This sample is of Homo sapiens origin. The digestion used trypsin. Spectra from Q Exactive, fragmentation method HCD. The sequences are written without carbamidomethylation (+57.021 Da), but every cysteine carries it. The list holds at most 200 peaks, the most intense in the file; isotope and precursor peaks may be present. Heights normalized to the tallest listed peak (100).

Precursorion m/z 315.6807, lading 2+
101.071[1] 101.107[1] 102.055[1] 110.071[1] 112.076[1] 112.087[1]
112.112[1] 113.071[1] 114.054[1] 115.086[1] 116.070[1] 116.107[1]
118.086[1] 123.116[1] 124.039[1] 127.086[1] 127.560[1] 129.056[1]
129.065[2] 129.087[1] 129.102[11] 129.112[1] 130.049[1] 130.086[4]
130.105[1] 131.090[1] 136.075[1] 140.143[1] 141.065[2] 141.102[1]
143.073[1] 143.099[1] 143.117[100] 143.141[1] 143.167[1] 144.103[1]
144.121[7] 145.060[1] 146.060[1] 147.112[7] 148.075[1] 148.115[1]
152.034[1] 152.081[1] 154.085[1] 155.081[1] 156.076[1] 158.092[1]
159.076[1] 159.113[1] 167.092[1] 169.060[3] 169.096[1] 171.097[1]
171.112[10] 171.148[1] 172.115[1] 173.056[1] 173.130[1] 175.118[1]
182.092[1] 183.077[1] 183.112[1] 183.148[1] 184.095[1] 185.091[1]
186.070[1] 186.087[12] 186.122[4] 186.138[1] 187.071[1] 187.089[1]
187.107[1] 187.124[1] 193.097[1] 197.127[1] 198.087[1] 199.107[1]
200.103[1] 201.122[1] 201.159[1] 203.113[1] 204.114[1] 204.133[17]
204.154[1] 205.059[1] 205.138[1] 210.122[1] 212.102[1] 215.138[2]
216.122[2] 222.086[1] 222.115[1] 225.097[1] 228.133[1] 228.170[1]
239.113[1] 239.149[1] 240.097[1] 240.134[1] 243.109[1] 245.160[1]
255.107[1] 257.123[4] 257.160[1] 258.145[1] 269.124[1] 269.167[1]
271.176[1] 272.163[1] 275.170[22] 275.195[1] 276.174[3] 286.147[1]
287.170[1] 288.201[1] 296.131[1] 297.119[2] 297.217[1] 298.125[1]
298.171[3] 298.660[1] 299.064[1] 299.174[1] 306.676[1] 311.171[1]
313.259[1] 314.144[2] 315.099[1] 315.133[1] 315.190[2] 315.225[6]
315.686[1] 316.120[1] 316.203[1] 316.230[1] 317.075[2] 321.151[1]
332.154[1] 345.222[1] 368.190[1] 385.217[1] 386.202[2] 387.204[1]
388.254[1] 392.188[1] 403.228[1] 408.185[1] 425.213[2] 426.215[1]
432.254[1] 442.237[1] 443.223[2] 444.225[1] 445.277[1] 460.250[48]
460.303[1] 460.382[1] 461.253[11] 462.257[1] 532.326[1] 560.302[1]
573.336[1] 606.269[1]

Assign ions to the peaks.
m/z 147.112: y1
m/z 204.133: y2
m/z 275.170: y3
m/z 403.228: y4
m/z 460.250: y5
m/z 573.336: y6
m/z 287.170: y6^2
m/z 171.112: b2
m/z 228.133: b3
m/z 129.102: y1-H2O
m/z 130.086: y1-NH3
m/z 186.122: y2-H2O
m/z 187.107: y2-NH3
m/z 257.160: y3-H2O
m/z 258.145: y3-NH3
m/z 385.217: y4-H2O
m/z 386.202: y4-NH3
m/z 443.223: y5-NH3
m/z 222.115: y5-NH3^2
m/z 210.122: b3-H2O
m/z 143.117: a2
m/z 306.676: precursor-H2O^2
m/z 129.065: internal AG
m/z 158.092: internal GQ-CO
m/z 186.087: internal GQ
m/z 200.103: internal QA
m/z 257.123: internal GQA
m/z 314.144: internal GQAG
m/z 101.071: imm. Q
m/z 101.107: imm. K
m/z 131.090: y1-NH3 iso1
m/z 148.115: y1 iso1
m/z 172.115: b2 iso1
m/z 205.138: y2 iso1
m/z 276.174: y3 iso1
m/z 387.204: y4-NH3 iso1
m/z 444.225: y5-NH3 iso1
m/z 461.253: y5 iso1
m/z 462.257: y5 iso2

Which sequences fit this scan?
  GIGQAGK (good)
  GLGQAGK (speculative)
Mass alone cannot separate the I and L versions.

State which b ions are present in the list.
b2 and b3.

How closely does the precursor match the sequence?
The theoretical m/z is 315.6821, which gives an error of -4.5 ppm.

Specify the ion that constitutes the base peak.
That's a2 at m/z 143.117, in other words the first 2 residues (GI), charge 1+, minus CO.

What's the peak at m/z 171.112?
The annotation at m/z 171.112 is b2, which stands for the first 2 residues (GI), charge 1+.